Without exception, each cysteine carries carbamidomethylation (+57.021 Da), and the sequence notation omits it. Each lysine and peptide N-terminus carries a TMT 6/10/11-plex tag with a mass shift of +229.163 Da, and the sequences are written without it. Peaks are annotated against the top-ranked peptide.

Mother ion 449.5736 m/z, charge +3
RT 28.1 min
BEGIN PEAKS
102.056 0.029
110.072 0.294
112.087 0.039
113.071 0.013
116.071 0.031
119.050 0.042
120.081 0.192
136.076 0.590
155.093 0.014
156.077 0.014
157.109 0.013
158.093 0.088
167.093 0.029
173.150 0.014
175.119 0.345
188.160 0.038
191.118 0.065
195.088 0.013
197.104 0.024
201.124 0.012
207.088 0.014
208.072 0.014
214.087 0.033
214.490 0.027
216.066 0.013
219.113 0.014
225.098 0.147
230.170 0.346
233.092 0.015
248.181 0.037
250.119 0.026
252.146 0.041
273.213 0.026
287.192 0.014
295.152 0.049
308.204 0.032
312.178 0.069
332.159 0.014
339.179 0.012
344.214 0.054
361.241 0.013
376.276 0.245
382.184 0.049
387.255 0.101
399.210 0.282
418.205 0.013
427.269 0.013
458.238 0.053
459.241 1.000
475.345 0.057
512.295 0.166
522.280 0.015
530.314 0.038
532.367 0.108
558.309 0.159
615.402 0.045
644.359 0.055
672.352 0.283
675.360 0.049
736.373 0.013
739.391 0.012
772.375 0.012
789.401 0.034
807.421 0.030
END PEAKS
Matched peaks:
y1 +R 175.119
y2 +H 312.178
y3 +S 399.210
y4 +L 512.295
y5 +Y 675.360
y6 +N 789.401
b1 +G 287.192
b2 +G 344.214
b3 +D 459.241
b4 +V 558.309
b5 +N 672.352
y1-H2O 157.109
y1-NH3 158.093
y2-NH3 295.152
y3-NH3 382.184
y6-NH3 772.375
a4 530.314
a5 644.359
internal SH-CO 197.104
internal LS 201.124
internal SH-H2O 207.088
internal SH 225.098
immonium H 110.072
immonium R-NH3 112.087
immonium Y 136.076
cleaved tag 230.170
Top candidate: GGDVNYLSHR, confident, 99%
Modifications: only the fixed ones
Precursor error: +3.6 ppm
Intensity explained: 74%
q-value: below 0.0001
Source protein: Actin-binding Rho-activating protein (Abra, Q8BUZ1)
Stretches of unproven order: none

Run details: The sample comes from Mus musculus. Sample details: material: skeletal muscle. Proteolysis: trypsin. Data acquired on Q Exactive HF.